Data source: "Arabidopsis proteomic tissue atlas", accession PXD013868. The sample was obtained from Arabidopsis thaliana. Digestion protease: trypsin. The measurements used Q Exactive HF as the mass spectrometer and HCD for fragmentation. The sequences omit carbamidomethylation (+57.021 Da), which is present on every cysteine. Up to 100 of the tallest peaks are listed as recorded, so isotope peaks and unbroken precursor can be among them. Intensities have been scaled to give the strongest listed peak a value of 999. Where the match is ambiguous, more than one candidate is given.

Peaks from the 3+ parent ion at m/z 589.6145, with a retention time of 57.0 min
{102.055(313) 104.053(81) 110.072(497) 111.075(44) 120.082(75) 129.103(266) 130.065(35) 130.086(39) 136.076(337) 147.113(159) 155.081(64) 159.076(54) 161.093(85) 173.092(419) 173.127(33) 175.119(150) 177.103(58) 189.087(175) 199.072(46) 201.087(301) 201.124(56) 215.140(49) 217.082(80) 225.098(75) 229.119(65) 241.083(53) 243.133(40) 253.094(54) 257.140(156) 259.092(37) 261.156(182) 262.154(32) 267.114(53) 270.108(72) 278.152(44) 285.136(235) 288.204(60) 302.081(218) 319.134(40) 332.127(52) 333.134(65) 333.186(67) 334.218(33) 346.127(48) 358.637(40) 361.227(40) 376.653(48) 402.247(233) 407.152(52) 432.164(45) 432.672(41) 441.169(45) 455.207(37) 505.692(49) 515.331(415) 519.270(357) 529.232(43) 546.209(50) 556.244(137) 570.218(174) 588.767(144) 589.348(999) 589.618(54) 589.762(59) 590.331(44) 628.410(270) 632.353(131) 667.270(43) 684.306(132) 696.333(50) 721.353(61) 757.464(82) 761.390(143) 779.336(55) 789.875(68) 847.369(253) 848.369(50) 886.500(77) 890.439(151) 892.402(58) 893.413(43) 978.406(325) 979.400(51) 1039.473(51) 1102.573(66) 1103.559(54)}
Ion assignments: 175.119 -> y_1 +R, 288.204 -> y_2 +L, 402.247 -> y_3 +N, 515.331 -> y_4 +L, 628.410 -> y_5 +I, 757.464 -> y_6 +E, 886.500 -> y_7 +E, 1102.573 -> y_9 +SE, 721.353 -> y_12^2+ +SDH, 789.875 -> y_13^2+ +H, 189.087 -> b_2 +TS, 333.134 -> b_6^2+, 376.653 -> b_7^2+ +S, 441.169 -> b_8^2+ +E, 505.692 -> b_9^2+ +E, 570.218 -> b_10^2+ +E, 432.164 -> b_8-H2O^2+, 161.093 -> a_2, 589.618 -> precursor^3+, 346.127 -> SEE internal, 102.055 -> Imm-E, 110.072 -> Imm-H, 111.075 -> Imm-H M+1
Best candidate: TSHSDHSEEEILNLR (99%)
Elemental formula: C72H115N23O29; Monoisotopic mass: 1765.8231 Da; Share of listed intensity explained: 30%; Backbone bonds with an ion: 11 of 14; Observed mass: 1765.822 Da; Order not shown by the fragments: T1-S2, S4-H6